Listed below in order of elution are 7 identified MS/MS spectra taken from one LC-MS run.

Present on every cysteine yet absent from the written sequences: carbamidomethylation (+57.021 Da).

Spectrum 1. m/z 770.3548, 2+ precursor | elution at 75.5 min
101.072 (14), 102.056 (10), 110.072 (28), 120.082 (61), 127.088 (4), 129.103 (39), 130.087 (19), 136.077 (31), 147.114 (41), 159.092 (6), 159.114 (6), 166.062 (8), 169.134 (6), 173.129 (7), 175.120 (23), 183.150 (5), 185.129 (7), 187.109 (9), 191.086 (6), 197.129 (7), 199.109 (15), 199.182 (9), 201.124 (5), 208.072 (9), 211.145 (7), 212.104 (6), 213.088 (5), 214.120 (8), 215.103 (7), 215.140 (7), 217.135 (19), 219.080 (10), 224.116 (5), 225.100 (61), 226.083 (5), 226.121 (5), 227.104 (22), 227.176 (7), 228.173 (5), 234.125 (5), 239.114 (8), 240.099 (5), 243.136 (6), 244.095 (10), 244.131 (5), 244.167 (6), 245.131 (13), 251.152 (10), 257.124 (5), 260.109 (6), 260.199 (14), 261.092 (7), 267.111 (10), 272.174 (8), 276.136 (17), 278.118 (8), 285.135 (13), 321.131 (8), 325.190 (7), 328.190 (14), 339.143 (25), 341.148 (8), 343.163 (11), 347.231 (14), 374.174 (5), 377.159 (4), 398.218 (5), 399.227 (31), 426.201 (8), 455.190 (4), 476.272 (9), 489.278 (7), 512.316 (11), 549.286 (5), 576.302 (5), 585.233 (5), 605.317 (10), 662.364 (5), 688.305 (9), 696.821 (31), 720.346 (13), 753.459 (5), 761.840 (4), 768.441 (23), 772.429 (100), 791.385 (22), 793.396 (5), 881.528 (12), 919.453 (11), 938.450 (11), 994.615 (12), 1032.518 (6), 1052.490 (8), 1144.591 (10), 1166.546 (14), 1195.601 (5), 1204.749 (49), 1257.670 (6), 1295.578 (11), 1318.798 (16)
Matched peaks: 120.08 [imm. F] | 147.11 [y(1)] | 129.10 [y(1)-H2O] | 696.82 [y(12)++] | 791.39 [y(7)] | 130.09 [y(1)-NH3] | 217.14 [a(2)] | 260.20 [y(2)] | 347.23 [y(3)] | 1166.55 [y(10)] | 245.13 [b(2)] | 720.35 [y(6)] | 938.45 [y(8)] | 1295.58 [y(11)] | 102.06 [imm. E] | 605.32 [y(5)] | 688.31 [y(12)-NH3++] | 476.27 [y(4)] | 341.15 [internal-PEN] | 1052.49 [y(9)] | 585.23 [b(5)-NH3] | 374.17 [b(3)] | 455.19 [internal-PENN] | 761.84 [precursor-NH3++]
Assignment: FPENNFADEESLK
P(correct): 0.99
Precursor error: +4.0 ppm
Share of listed intensity explained: 31%
Cleavages seen: 12 of 12
Protein match: Type I HSP40 co-chaperone (YDJ1, A0A1D8PSQ3)
Protein's organism: Candida albicans
Order not fixed by the main ion series: none

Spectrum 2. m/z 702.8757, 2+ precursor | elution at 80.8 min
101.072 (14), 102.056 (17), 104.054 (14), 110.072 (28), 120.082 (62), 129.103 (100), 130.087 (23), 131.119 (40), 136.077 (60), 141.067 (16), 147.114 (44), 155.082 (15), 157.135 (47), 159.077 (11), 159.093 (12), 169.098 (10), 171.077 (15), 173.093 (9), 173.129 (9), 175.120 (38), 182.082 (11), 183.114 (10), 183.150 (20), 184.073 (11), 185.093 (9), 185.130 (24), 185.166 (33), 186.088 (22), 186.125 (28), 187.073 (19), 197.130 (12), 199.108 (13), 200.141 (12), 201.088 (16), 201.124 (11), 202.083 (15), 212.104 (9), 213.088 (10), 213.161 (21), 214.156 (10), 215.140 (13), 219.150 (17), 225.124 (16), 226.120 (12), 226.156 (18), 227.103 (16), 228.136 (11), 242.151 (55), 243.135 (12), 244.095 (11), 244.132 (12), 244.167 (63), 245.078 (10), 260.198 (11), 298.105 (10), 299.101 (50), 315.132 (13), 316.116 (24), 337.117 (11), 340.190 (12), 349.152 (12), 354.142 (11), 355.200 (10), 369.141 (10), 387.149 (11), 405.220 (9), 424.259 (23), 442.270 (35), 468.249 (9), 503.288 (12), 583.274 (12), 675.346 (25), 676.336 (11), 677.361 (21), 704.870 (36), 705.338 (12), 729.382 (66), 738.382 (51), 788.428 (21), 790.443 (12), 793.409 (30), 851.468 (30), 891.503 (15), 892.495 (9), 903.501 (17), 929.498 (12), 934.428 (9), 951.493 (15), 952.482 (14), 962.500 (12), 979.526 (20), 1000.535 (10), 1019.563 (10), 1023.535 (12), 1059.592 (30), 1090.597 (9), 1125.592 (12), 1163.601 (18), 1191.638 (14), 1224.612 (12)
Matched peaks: 129.10 [y(1)-H2O] | 729.38 [y(6)] | 136.08 [imm. Y] | 242.15 [b(2)] | 147.11 [y(1)] | 130.09 [y(1)-NH3] | 1163.60 [y(10)] | 102.06 [imm. E] | 225.12 [b(2)-NH3] | 101.07 [imm. Q] | 1125.59 [b(10)-H2O] | 503.29 [y(4)] | 929.50 [y(8)] | 244.13 [y(2)-H2O] | 214.16 [a(2)] | 1000.54 [y(9)] | 405.22 [b(3)]
Assignment: IQYASIPELQDK
P(correct): 0.99
Precursor error: +5.1 ppm
Share of listed intensity explained: 24%
Cleavages seen: 6 of 11
Protein match: Heat shock protein 78, mitochondrial (HSP78, Q96UX5)
Protein's organism: Candida albicans
Order not fixed by the main ion series: I1-Q2, S5-I6, P7-E8, L9-D11

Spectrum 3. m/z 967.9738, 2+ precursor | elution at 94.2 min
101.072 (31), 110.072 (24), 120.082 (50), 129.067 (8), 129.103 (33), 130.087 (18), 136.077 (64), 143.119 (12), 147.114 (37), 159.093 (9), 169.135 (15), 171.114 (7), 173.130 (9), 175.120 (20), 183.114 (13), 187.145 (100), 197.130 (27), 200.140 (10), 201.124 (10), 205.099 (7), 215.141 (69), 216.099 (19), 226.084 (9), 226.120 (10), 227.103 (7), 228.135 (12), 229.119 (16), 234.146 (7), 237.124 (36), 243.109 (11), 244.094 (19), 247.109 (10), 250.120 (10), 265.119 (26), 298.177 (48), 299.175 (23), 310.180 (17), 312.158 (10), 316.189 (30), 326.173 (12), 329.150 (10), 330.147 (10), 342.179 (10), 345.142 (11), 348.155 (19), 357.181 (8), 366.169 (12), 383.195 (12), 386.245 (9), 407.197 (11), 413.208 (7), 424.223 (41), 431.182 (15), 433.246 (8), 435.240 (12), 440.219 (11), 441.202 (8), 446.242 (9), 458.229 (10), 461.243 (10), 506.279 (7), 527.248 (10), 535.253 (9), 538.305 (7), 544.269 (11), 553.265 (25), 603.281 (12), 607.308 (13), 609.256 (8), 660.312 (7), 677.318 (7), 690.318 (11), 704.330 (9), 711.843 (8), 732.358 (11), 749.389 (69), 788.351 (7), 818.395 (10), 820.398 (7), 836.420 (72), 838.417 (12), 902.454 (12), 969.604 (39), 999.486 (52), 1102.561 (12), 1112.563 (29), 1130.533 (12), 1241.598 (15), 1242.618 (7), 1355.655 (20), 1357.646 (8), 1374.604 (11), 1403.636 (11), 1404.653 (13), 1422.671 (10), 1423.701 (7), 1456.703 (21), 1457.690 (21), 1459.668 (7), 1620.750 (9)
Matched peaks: 187.15 [a(2)] | 836.42 [y(7)] | 215.14 [b(2)] | 749.39 [y(6)] | 136.08 [imm. Y] | 999.49 [y(8)] | 298.18 [b(3)-H2O] | 424.22 [y(3)] | 147.11 [y(1)] | 237.12 [internal-TY-CO] | 129.10 [y(1)-H2O] | 316.19 [b(3)] | 1112.56 [y(9)] | 197.13 [b(2)-H2O] | 265.12 [internal-TY] | 553.27 [y(4)] | 1456.70 [y(12)] | 1355.66 [y(11)] | 348.16 [internal-YSP] | 216.10 [internal-TN] | 244.09 [internal-NE] | 130.09 [y(1)-NH3] | 310.18 [y(2)] | 229.12 [internal-VE] | 603.28 [internal-PVENY] | 326.17 [internal-PVE] | 366.17 [internal-TYT] | 732.36 [y(6)-NH3] | 440.22 [internal-PVEN] | 407.20 [y(3)-NH3] | 345.14 [internal-TNE] | 201.12 [internal-VE-CO] | 458.23 [internal-TNEL] | 247.11 [internal-TY-H2O] | 330.15 [internal-YSP-H2O] | 461.24 [b(4)-H2O] | 535.25 [y(4)-H2O] | 226.08 [internal-NE-H2O] | 357.18 [internal-NEL] | 413.21 [internal-SPVE] | 677.32 [b(6)-NH3]
Assignment: TLTYTNELYSPVENYK
P(correct): 0.99
Precursor error: +1.1 ppm
Share of listed intensity explained: 60%
Cleavages seen: 12 of 15
Protein match: Hydroxyacyl-thioester dehydratase (CAALFM_C403200CA, A0A1D8PLR8)
Protein's organism: Candida albicans
Order not fixed by the main ion series: T1-L2, N6-E7, P11-V12
Probably mixed in: AVQFIEDHCDVLAPYR [z=2] - 171.11 [b(2)] | 175.12 [y(1)] | 299.18 [b(3)] | 435.24 [y(3)] | 446.24 [b(4)] | 506.28 [y(4)]

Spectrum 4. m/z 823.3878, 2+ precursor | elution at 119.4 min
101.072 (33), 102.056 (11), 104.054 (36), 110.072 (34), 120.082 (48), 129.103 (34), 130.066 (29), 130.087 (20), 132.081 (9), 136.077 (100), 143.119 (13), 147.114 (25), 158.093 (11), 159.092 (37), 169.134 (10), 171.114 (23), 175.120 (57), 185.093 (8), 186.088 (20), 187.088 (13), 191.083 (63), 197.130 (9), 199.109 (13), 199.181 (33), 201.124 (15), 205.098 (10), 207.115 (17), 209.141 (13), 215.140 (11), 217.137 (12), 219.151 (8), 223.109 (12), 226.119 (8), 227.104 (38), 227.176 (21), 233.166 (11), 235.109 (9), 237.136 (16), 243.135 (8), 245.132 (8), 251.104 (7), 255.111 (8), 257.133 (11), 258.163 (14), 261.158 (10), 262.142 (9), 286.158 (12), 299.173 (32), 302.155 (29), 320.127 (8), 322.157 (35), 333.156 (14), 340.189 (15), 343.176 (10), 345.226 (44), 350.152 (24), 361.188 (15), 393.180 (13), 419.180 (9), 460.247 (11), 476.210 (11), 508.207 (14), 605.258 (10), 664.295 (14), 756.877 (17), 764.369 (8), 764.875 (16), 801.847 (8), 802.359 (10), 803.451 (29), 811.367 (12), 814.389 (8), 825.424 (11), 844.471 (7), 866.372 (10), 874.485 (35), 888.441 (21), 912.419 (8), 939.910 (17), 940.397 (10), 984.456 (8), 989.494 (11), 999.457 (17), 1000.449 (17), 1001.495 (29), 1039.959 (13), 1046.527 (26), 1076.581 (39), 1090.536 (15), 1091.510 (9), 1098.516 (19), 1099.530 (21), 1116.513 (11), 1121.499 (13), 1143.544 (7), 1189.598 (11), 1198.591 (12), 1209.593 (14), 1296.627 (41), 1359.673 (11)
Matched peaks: 136.08 [imm. Y] | 175.12 [y(1)] | 120.08 [imm. F] | 345.23 [y(3)] | 1296.63 [y(12)] | 159.09 [imm. W] | 874.49 [y(8)] | 322.16 [a(2)] | 803.45 [y(7)] | 1046.53 [y(10)] | 350.15 [b(2)] | 1209.59 [y(11)] | 989.49 [y(9)] | 460.25 [y(4)] | 158.09 [y(1)-NH3] | 940.40 [b(8)] | 419.18 [b(3)-H2O] | 814.39 [precursor-H2O++]
Assignment: YWSYGDAPFVDGIR
P(correct): 0.99
Precursor error: +2.3 ppm
Share of listed intensity explained: 30%
Cleavages seen: 10 of 13
Protein match: Alp1p (ALP1, Q59WG4)
Protein's organism: Candida albicans
Order not fixed by the main ion series: Y1-W2, F9-V10, G12-I13
Probably mixed in: IGQFVVSTFGVDMDK [z=2] - 147.11 [y(1)] | 171.11 [b(2)] | 262.14 [y(2)] | 299.17 [b(3)] | 393.18 [y(3)] | 508.21 [y(4)] | 664.30 [y(6)] | 811.37 [y(7)] | 912.42 [y(8)] | 999.46 [y(9)] | 1098.52 [y(10)]

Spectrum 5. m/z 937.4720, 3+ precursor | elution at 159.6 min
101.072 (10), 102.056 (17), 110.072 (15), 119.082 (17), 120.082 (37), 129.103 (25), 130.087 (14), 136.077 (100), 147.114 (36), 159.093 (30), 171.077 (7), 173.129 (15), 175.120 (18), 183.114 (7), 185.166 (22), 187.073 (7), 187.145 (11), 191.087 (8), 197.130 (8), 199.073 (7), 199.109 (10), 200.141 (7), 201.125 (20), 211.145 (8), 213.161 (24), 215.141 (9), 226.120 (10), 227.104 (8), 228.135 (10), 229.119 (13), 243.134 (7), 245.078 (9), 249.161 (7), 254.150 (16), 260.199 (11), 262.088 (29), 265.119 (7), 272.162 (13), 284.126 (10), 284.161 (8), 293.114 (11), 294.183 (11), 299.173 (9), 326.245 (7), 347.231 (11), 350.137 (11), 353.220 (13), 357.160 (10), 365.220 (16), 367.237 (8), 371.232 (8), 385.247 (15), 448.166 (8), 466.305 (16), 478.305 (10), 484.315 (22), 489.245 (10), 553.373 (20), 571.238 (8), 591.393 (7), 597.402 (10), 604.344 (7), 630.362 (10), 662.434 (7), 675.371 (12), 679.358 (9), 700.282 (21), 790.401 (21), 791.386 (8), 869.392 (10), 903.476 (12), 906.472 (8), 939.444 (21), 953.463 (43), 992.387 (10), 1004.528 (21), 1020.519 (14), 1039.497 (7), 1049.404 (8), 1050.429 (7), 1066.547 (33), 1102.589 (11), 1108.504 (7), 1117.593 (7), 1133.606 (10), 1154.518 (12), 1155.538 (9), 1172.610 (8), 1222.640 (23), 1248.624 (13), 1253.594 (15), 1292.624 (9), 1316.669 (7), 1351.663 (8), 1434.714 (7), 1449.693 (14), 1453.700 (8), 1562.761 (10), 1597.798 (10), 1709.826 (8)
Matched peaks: 136.08 [imm. Y] | 953.46 [y(8)] | 147.11 [y(1)] | 1066.55 [y(9)] | 129.10 [y(1)-H2O] | 213.16 [b(2)] | 1222.64 [y(11)] | 484.32 [b(5)] | 185.17 [a(2)] | 790.40 [y(7)] | 102.06 [imm. E] | 254.15 [internal-ISA-H2O] | 466.31 [b(5)-H2O] | 385.25 [internal-ISAL] | 130.09 [y(1)-NH3] | 272.16 [internal-ISA] | 675.37 [y(6)] | 347.23 [y(3)] | 260.20 [y(2)] | 350.14 [internal-YEG] | 284.13 [internal-PGE] | 597.40 [b(6)] | 101.07 [imm. Q] | 1155.54 [y(21)-NH3++] | 571.24 [internal-PGESEA] | 371.23 [internal-VISA] | 326.25 [b(3)]
Assignment: LVISALPGESEAEYEGVLYDAEQSLK
P(correct): 0.99
Precursor error: +1.2 ppm
Share of listed intensity explained: 40%
Cleavages seen: 12 of 25
Protein match: Uncharacterized protein (CAALFM_CR09330CA, A0A1D8PTZ1)
Protein's organism: Candida albicans
Order not fixed by the main ion series: L1-V2, S4-A5, P7-E15, G16-V17, A21-Q23

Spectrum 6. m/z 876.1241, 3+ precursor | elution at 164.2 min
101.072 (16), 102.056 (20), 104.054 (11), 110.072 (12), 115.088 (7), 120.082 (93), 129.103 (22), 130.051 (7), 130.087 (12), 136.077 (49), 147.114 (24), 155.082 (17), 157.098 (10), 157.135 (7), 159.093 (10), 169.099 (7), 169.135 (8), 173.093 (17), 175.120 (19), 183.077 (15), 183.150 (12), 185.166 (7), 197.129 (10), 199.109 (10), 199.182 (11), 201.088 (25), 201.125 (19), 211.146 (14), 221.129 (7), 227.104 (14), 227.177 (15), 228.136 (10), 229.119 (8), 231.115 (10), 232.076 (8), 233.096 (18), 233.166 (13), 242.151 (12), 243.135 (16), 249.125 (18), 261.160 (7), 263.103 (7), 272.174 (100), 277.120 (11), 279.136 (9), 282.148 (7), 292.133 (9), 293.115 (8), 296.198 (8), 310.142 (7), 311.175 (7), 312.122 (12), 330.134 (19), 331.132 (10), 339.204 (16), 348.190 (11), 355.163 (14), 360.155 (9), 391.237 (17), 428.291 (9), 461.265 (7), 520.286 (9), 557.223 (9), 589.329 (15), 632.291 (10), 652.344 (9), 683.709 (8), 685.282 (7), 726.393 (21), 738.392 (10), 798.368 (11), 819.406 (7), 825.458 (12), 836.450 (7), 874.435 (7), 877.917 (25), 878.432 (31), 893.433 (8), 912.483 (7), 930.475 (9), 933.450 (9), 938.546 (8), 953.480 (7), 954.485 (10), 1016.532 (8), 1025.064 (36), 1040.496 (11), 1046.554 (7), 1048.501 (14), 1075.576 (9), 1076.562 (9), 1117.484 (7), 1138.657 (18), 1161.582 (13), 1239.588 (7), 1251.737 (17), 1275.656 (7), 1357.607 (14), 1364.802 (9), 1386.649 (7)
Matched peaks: 120.08 [imm. F] | 1025.06 [y(18)++] | 201.09 [b(2)] | 147.11 [y(1)] | 129.10 [y(1)-H2O] | 726.39 [y(6)] | 102.06 [a(1)] | 330.13 [b(3)] | 1138.66 [y(10)] | 173.09 [a(2)] | 1251.74 [y(11)] | 101.07 [imm. Q] | 183.08 [b(2)-H2O] | 589.33 [y(5)] | 1357.61 [b(12)-H2O] | 355.16 [internal-PEQ] | 312.12 [b(3)-H2O] | 110.07 [imm. H] | 825.46 [y(7)] | 130.09 [y(1)-NH3] | 348.19 [y(3)] | 557.22 [internal-PEQSD] | 1075.58 [y(19)++] | 1364.80 [y(12)] | 1016.53 [y(18)-NH3++] | 938.55 [y(8)] | 461.27 [y(4)] | 685.28 [internal-PEQSDQ]
Assignment: EAEFTPEQSDQIISLLVHQLNSK
P(correct): 0.99
Precursor error: +8.3 ppm
Share of listed intensity explained: 36%
Cleavages seen: 14 of 22
Protein match: Uncharacterized protein (CAALFM_C204100WA, A0A1D8PH25)
Protein's organism: Candida albicans
Order not fixed by the main ion series: E1-A2, P6-Q11, S14-L15, N21-S22

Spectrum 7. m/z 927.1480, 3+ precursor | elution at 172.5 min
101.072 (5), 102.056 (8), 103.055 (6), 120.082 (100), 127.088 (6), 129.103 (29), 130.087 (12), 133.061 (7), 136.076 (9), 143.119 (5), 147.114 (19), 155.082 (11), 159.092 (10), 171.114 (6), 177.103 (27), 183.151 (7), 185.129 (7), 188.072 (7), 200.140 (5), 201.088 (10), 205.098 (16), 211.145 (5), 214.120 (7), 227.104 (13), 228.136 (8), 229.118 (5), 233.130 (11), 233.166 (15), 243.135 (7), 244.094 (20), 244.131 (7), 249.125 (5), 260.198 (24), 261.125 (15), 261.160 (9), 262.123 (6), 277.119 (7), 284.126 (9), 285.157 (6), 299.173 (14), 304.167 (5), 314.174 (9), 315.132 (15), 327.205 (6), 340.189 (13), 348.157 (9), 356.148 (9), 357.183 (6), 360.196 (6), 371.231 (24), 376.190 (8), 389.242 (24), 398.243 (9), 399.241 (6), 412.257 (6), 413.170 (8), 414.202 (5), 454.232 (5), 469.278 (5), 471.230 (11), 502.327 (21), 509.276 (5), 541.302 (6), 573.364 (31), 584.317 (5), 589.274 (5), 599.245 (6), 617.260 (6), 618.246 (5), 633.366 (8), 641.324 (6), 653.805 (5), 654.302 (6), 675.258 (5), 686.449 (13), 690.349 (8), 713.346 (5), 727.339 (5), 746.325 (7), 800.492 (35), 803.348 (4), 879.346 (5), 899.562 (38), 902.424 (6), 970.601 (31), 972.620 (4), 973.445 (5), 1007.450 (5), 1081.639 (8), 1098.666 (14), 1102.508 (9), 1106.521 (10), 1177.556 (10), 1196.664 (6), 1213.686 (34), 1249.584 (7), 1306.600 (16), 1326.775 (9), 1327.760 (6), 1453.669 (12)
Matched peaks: 120.08 [imm. F] | 899.56 [y(8)] | 800.49 [y(7)] | 1213.69 [y(11)] | 573.36 [y(5)] | 970.60 [y(9)] | 129.10 [y(1)-H2O] | 177.10 [a(2)] | 389.24 [y(3)] | 260.20 [y(2)] | 371.23 [y(3)-H2O] | 502.33 [y(4)] | 244.09 [internal-DQ] | 147.11 [y(1)] | 205.10 [b(2)] | 1306.60 [b(12)] | 315.13 [internal-DQA] | 233.17 [internal-FI-CO] | 1098.67 [y(10)] | 299.17 [internal-QAV] | 686.45 [y(6)] | 227.10 [internal-PE] | 130.09 [y(1)-NH3] | 1453.67 [b(13)] | 155.08 [internal-GP] | 1106.52 [b(10)] | 1177.56 [b(11)] | 201.09 [internal-AE] | 284.13 [internal-GPE] | 356.15 [internal-PEE] | 398.24 [internal-AVNI] | 314.17 [internal-AIE] | 348.16 [internal-AEF] | 1326.78 [y(12)] | 261.16 [internal-FI] | 228.14 [internal-NI] | 1081.64 [y(10)-NH3] | 102.06 [imm. E] | 413.17 [internal-GPEE] | 376.19 [internal-FID] | 185.13 [internal-IA] | 746.33 [b(7)-H2O] | 244.13 [internal-DK] | 277.12 [internal-EF] | 214.12 [internal-VN] | 243.14 [internal-IE] | 599.25 [b(6)-H2O] | 617.26 [b(6)] | 285.16 [internal-AVN] | 327.21 [internal-VNI] | 127.09 [internal-GP-CO] | 171.11 [internal-VA] | 654.30 [b(12)++ 13C] | 412.26 [internal-NIAI] | 1196.66 [y(11)-NH3] | 262.12 [b(3)] | 249.13 [internal-EF-CO] | 101.07 [imm. Q] | 618.25 [internal-PEEFD] | 200.14 [internal-NI-CO] | 229.12 [internal-ID] | 727.34 [b(13)++] | 653.81 [b(12)++] | 414.20 [internal-DQAV] | 1007.45 [b(9)] | 143.12 [internal-VA-CO]
Assignment: GFGPEEFDKVAEFIDQAVNIAIELK
P(correct): 0.99
Precursor error: +3.8 ppm
Share of listed intensity explained: 79%
Cleavages seen: 19 of 24
Order not fixed by the main ion series: G1-F2, P4-E6, F7-K9

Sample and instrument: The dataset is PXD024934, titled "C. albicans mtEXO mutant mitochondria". Sample from Candida albicans. Sample details: material: isolated mitochondria; extract: FASP trypsin digest. Enzymatic digestion was performed using trypsin. Measured on LTQ Orbitrap Elite (HCD).